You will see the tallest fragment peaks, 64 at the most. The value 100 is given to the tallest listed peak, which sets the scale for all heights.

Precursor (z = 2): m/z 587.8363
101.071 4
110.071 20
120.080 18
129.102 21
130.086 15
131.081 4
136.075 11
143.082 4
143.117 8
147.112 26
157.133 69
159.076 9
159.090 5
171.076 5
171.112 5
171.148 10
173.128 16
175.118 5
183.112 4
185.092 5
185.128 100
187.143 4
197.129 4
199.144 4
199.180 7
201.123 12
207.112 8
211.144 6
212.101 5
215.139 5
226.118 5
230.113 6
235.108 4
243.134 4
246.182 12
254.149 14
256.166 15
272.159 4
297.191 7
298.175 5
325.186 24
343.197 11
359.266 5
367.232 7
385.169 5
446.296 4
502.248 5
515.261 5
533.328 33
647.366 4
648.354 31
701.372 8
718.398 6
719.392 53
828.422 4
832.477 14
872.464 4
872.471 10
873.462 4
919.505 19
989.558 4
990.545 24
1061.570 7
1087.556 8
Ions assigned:
147.112 y1+ +K
719.392 y6+
832.477 y7+ +I
990.545 y9+ +SA
185.128 b2+ +IA
272.159 b3+ +S
343.197 b4+ +A
129.102 y1-H2O+
130.086 y1-NH3+
254.149 b3-H2O+
325.186 b4-H2O+
157.133 a2+
131.081 int(AS-CO)
159.076 int(AS)
212.101 int(ASA-H2O)
215.139 int(EI-CO)
230.113 int(ASA)
243.134 int(EI)
Proposed peptide: IASAIN(deam)EIKSK - 0.85
PTMs: deamidation on N6; Formula: C51H91N13O18; Matched intensity: 52%; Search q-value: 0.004; Neutral mass: 1173.658 Da

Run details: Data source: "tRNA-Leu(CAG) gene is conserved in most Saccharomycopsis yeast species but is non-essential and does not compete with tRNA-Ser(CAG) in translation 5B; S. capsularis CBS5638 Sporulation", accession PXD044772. The sample was obtained from Saccharomycopsis capsularis. Conditions of this sample: strain: CBS5638; material: cells; treatment: sporulation; time: 24 days; medium: YM agar. Digestion protease: trypsin. Measured on Q Exactive. Fragments with a clear isotope pattern were recalculated as singly charged ions.